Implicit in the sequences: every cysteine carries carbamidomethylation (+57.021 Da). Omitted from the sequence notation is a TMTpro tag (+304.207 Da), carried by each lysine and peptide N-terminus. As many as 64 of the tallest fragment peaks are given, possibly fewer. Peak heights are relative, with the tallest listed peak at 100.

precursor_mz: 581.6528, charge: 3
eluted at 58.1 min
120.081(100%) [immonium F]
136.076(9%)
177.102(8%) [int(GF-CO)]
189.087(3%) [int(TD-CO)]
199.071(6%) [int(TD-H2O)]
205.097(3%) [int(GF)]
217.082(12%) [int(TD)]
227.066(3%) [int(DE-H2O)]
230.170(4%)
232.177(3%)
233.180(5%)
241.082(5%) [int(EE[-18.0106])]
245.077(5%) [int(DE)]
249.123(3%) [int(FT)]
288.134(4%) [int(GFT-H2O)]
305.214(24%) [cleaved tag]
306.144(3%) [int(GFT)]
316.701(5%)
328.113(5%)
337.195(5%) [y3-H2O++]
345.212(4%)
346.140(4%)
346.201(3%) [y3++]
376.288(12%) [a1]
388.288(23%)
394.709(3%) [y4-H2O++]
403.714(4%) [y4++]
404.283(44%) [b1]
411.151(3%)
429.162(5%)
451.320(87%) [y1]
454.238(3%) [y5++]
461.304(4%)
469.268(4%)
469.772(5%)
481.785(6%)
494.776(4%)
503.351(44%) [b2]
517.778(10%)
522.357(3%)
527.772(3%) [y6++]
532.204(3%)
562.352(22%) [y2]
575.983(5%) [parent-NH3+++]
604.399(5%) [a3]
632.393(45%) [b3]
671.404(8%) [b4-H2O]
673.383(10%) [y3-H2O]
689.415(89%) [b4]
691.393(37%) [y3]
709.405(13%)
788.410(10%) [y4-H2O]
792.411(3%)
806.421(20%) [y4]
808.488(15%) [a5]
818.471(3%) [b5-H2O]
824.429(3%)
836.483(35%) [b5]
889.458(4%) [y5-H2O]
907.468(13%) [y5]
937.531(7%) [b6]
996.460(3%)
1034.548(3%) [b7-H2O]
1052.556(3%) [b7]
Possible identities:
1. VVEGFTDEE[-18.0106]K, probability 80%
2. VVEGFTDE[-18.0106]EK, probability 10%
Positional isomers that this scan does not fully resolve.
Protein match: Ubiquitin-protein ligase E3C (Ube3c, Q80U95)
Residues: 999-1008
Species: Mus musculus
Measured neutral mass: 1741.937 Da

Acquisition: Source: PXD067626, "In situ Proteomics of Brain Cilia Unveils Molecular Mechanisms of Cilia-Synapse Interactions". Taxonomy: Mus musculus. Sample conditions: extract: streptavidin-enriched biotinylated proteins; fraction: fraction 3. Proteolysis: trypsin. Dissociation method: HCD.